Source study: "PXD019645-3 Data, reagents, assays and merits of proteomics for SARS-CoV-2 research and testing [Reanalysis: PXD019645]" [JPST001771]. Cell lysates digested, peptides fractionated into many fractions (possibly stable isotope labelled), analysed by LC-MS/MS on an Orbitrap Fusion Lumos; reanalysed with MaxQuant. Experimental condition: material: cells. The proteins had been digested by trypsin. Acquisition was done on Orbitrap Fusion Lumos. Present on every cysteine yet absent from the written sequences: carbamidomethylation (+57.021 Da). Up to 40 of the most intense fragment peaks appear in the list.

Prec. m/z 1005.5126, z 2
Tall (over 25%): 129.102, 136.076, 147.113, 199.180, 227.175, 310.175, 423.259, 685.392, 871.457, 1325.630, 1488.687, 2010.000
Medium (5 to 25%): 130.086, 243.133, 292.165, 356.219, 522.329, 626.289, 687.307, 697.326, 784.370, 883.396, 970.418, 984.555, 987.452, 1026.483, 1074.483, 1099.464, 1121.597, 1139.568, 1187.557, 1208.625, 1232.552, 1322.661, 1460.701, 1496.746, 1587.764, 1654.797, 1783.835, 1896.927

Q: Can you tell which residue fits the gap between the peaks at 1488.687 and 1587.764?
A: They sit 99.077 apart, and that matches valine (V) (residue mass 99.068).

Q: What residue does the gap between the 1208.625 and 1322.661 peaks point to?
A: The peaks are 114.036 apart, matching asparagine (N) with residue mass 114.043.

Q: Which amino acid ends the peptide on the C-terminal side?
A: It is lysine (K).

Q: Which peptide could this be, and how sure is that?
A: ILESASSNSHLADYVLYK
ID confidence: 0.99

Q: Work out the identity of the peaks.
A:
129.102	y1-H2O
130.086	y1-NH3
136.076	Imm-Y
147.113	y1
199.180	a2
227.175	b2
243.133	int. LE
292.165	y2-H2O
310.175	y2
356.219	b3
423.259	y3
522.329	y4
685.392	y5
871.457	y7
1026.483	b10
1121.597	y9
1139.568	b11
1208.625	y10
1322.661	y11
1325.630	b13
1460.701	a14
1488.687	b14
1496.746	y13
1587.764	b15
1654.797	y15
1783.835	y16
1896.927	y17

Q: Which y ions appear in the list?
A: y1, y2, y3, y4, y5, y7, y9, y10, y11, y13, y15, y16 and y17.

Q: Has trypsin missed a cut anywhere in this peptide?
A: Missed cleavages: none.

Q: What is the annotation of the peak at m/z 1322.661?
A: The peak at m/z 1322.661 belongs to y11, i.e. the last 11 residues (NSHLADYVLYK), charge 1+.